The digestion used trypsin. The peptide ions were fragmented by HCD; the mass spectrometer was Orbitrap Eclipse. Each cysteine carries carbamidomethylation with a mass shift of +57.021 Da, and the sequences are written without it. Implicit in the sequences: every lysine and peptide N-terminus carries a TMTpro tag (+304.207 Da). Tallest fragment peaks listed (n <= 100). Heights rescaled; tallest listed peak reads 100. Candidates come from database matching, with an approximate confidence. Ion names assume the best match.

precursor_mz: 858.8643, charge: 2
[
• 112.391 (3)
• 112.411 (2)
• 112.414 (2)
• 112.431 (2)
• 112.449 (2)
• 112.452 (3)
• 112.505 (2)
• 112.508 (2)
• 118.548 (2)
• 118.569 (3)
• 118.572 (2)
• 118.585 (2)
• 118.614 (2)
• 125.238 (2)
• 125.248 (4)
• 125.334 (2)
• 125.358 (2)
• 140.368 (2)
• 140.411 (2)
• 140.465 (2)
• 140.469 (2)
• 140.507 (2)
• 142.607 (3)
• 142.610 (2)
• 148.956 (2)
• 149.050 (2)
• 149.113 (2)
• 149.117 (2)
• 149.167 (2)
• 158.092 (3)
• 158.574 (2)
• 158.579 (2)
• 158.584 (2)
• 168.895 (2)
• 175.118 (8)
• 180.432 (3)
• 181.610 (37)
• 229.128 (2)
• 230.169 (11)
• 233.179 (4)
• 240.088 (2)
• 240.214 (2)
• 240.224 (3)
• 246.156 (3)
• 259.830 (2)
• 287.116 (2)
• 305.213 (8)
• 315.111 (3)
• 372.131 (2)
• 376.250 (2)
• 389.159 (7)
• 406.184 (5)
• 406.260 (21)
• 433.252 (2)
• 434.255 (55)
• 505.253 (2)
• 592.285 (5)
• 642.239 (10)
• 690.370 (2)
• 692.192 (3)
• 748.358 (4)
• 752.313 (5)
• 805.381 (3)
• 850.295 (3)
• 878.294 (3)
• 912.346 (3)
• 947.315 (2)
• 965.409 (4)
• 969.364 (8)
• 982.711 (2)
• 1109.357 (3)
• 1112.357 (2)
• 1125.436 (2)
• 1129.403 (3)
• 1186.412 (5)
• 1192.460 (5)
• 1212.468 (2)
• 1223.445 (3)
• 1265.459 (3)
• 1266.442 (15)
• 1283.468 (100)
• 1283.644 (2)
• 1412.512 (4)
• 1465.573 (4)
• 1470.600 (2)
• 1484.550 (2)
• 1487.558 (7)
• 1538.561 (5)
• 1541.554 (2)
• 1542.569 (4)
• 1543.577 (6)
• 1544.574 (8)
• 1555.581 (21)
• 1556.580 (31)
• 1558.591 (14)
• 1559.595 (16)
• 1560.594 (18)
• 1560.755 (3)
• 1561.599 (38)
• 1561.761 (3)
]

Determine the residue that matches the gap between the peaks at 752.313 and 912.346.
Gap 160.033: cysteine (C) with carbamidomethylation, residue mass 160.031.

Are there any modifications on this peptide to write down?
No modifications to list.

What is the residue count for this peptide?
Number of residues: 12.

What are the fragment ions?
| m/z | ion |
|---|---|
| 175.118 | y1 |
| 246.156 | y2 |
| 406.184 | y3 |
| 505.253 | y4 |
| 592.285 | y5 |
| 752.313 | y6 |
| 912.346 | y7 |
| 969.364 | y8 |
| 1129.403 | y9 |
| 1186.412 | y10 |
| 1283.468 | y11 |
| 642.239 | y11++ |
| 434.255 | b1 |
| 748.358 | b4 |
| 805.381 | b5 |
| 965.409 | b6 |
| 1125.436 | b7 |
| 1212.468 | b8 |
| 158.092 | y1-NH3 |
| 229.128 | y2-NH3 |
| 389.159 | y3-NH3 |
| 1265.459 | y11-H2O |
| 1266.442 | y11-NH3 |
| 406.260 | a1 |
| 315.111 | internal PGC |
| 372.131 | internal PGCG |
| 692.192 | internal PGCGCC |
| 305.213 | intact tag |

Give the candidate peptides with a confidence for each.
EPGCGCCSVCAR (secure)